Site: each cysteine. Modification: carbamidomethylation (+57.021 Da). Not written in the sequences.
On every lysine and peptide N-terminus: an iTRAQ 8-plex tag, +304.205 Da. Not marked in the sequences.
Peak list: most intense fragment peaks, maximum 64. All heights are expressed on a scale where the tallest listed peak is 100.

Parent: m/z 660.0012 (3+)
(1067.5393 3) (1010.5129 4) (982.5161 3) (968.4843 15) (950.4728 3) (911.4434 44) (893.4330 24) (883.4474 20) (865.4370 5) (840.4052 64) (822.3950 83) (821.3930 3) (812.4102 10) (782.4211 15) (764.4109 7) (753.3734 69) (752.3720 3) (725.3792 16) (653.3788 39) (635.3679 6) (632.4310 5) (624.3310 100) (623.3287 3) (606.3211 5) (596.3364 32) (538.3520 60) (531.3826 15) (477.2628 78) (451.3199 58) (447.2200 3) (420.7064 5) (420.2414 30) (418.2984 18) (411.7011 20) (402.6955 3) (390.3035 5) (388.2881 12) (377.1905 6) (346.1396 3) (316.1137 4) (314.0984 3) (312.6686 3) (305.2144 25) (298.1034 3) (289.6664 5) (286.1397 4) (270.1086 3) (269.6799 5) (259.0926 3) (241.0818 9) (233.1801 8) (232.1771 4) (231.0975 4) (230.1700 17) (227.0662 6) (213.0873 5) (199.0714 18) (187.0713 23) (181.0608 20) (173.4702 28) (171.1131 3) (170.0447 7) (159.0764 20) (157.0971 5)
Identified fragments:
mz,ion
451.3199,y1 +K
538.3520,y2 +S
269.6799,y2++
653.3788,y3 +D
782.4211,y4 +E
968.4843,y6 +GE
420.2414,b1 +D
477.2628,b2 +G
624.3310,b3 +F
753.3734,b4 +E
840.4052,b5 +S
911.4434,b6 +A
1010.5129,b7 +V
1067.5393,b8 +G
635.3679,y3-H2O
764.4109,y4-H2O
950.4728,y6-H2O
606.3211,b3-H2O
822.3950,b5-H2O
893.4330,b6-H2O
596.3364,a3
725.3792,a4
812.4102,a5
883.4474,a6
982.5161,a7
157.0971,internal VG
159.0764,internal SA
171.1131,internal AV
187.0713,internal GE
231.0975,internal EE-CO
241.0818,internal EE-H2O
259.0926,internal EE
286.1397,internal VGE
298.1034,internal GEE-H2O
316.1137,internal GEE
305.2144,cleaved tag
Sequence: DGFESAVGEEDSK
Est. probability: 0.99
Modifications: only the fixed ones
Monoisotopic mass: 1976.9788 Da
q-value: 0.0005
Protein: RNA-binding protein SRO9 (SRO9, P25567)
Location: 144-156
Observed mass: 1976.982 Da
Stretches of unproven order: none

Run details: Species: Saccharomyces cerevisiae. Digestion was done with trypsin. Precursors were fragmented using HCD.